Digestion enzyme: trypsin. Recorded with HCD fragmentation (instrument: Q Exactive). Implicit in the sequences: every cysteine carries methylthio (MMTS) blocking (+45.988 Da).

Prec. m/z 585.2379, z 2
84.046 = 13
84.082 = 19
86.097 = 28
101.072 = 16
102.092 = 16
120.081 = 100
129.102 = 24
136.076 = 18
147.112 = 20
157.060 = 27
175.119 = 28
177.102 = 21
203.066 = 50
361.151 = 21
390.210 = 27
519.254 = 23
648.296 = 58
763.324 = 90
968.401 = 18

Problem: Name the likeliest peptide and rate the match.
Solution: SDGFDEESQR
Estimated probability: 99%

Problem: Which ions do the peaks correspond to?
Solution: 84.046: imm(E-H2O), 101.072: imm(Q), 120.081: imm(F), 175.119: y(1), 203.066: b(2), 390.210: y(3), 519.254: y(4), 648.296: y(5), 763.324: y(6)

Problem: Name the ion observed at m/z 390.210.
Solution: That's y(3) at m/z 390.210, in other words the last 3 residues (SQR), charge 1+.